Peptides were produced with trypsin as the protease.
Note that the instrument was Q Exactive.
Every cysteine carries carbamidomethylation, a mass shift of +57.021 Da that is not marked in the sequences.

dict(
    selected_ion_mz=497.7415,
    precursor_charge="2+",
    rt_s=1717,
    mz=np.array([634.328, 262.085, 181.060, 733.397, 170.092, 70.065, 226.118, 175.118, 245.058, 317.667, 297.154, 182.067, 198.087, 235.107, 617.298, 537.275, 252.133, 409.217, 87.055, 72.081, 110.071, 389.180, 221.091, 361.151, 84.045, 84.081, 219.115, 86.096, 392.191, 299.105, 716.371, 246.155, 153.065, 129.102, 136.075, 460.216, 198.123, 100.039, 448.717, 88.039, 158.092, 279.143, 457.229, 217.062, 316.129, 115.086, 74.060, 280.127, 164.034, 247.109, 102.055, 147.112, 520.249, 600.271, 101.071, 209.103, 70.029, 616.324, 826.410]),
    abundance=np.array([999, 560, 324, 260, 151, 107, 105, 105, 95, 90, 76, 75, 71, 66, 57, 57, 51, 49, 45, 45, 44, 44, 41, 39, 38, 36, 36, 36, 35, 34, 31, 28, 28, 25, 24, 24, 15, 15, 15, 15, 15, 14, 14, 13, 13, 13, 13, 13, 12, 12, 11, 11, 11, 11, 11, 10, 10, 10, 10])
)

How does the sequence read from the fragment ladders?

From precursor m/z 497.7415 and charge 2+, the neutral mass comes to 993.468 Da.

y ions, from the C-terminus, starting at water plus a proton (19.018):
y1 175.118: +156.100 = R
y2 246.155: +71.037 = A
y3 409.217: +163.062 = Y
y4 537.275: +128.058 = Q
y5 634.328: +97.053 = P
y6 733.397: +99.069 = V
End of the y ladder to MH+: 261.08 = a gap consistent with C(+57.02) + T, or M(+15.99) + N

The b series is read from the N-terminus and starts from a proton (1.007):
b2 262.085: +261.078 = a gap consistent with C(+57.02) + T, or M(+15.99) + N
b3 361.151: +99.066 = V

Partial sequence: <gap 261.078>VPQYAR.

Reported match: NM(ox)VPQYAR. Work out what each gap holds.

261.078 Da is NM(ox), whose residues add up to 261.078.
Peptide mass: 993.470 Da (calculated).

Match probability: 99%
Marked peaks:
- 175.12: y1
- 246.16: y2
- 409.22: y3
- 537.28: y4
- 634.33: y5
- 317.67: y5²⁺
- 733.40: y6
- 262.09: b2
- 361.15: b3
- 158.09: y1-NH3
- 392.19: y3-NH3
- 520.25: y4-NH3
- 617.30: y5-NH3
- 716.37: y6-NH3
- 198.09: b2-CH4SO
- 245.06: b2-NH3
- 297.15: b3-CH4SO
- 87.06: a1
- 198.12: PQ-CO internal
- 219.12: M(ox)V-CO internal
- 226.12: PQ internal
- 235.11: YA internal
- 247.11: M(ox)V internal
- 389.18: PQY internal
- 460.22: PQYA internal
- 70.07: imm(P)
- 72.08: imm(V)
- 84.05: imm(Q-NH3)
- 101.07: imm(Q)
- 136.08: imm(Y)